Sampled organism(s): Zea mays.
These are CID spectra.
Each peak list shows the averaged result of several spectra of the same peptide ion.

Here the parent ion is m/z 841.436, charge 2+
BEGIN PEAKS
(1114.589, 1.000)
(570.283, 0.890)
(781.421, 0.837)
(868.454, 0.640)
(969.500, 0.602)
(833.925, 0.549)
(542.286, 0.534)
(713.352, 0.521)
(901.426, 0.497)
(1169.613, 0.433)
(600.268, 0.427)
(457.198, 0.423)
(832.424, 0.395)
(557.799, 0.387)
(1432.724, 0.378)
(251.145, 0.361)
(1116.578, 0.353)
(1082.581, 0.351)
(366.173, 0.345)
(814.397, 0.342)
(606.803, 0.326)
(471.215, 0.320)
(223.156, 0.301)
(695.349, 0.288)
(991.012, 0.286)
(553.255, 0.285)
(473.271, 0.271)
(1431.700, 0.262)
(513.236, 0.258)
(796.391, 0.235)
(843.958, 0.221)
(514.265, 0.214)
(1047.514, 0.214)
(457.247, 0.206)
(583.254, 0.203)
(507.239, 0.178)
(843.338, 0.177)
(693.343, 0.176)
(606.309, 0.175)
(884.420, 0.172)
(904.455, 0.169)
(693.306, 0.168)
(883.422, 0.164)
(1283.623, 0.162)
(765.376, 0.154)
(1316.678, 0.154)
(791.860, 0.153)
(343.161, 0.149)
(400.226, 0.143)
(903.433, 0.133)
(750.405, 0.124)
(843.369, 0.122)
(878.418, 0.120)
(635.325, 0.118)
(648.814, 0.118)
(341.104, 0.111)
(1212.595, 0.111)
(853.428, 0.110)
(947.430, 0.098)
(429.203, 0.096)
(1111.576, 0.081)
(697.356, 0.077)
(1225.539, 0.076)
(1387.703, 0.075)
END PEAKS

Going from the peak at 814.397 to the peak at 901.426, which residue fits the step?
Observed difference: 87.029. Matching residue: serine (S). Residue mass: 87.032.

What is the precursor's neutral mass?
Neutral mass: 1680.857 Da; formula: (m/z − 1.00728) × 2.

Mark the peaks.
400.226: y4
457.247: y5
514.265: y6
781.421: y9
868.454: y10
969.500: y11
1082.581: y12
1169.613: y13
1316.678: y14
1431.700: y15
251.145: b2
366.173: b3
513.236: b4
600.268: b5
713.352: b6
814.397: b7
901.426: b8
1111.576: b10
695.349: b6-18
796.391: b7-18
883.422: b8-18
1432.724: b15-18
223.156: a2
832.424: p-18^2
884.420: b8-18 13C

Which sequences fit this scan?
HIDFSLTSPLGGGPAGR (confidence 0.99)